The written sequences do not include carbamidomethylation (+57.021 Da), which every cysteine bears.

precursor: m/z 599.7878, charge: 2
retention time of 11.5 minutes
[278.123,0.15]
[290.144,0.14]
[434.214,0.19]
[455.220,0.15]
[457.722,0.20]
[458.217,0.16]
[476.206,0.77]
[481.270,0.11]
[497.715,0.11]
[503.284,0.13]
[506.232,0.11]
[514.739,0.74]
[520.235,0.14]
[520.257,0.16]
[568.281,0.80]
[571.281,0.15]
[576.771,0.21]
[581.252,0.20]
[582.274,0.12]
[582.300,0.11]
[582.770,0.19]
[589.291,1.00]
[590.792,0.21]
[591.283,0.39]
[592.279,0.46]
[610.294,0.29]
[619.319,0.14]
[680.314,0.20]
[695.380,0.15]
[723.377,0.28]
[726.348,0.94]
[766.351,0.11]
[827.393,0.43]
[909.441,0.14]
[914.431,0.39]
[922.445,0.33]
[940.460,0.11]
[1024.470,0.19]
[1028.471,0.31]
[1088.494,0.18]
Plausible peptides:
* GLNSTHIGEDR [99%]
Modified residues: none | Calculated monoisotopic mass: 1197.5738 Da | Mass error: -10.6 ppm | Bonds covered: 9 of 10 | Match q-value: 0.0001 | Protein: LETM1 domain-containing protein 1 (LETMD1, Q6P1Q0) | Measured neutral mass: 1197.561 Da | Residues the ladder does not order: G8-E9
Fragment matches: 290.144 is y_2, 455.220 is b_9++, 457.722 is y_8++, 476.206 is y_4, 506.232 is y_9-NH3++, 514.739 is y_9++, 571.281 is y_10++, 582.300 is a_6, 589.291 is y_5, 590.792 is parent-H2O++, 591.283 is parent-NH3++, 592.279 is b_6-H2O, 610.294 is b_6, 695.380 is a_7, 723.377 is b_7, 726.348 is y_6, 827.393 is y_7, 909.441 is b_9, 914.431 is y_8, 1024.470 is b_10, 1028.471 is y_9

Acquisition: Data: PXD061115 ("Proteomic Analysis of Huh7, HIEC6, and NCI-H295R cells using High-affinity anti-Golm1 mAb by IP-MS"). Sample from Homo sapiens. Cell lysates immunoprecipitated with anti-Golm1 mAb or IgG on beads, eluted, digested for proteomics; LC-MS/MS on Bruker timsTOF. Conditions of this sample: strain: NCI-H295R; treatment: control IgG pull-down; extract: immunoprecipitation. Proteolysis was carried out with trypsin. Spectra were acquired on Bruker Daltonics timsTOF series.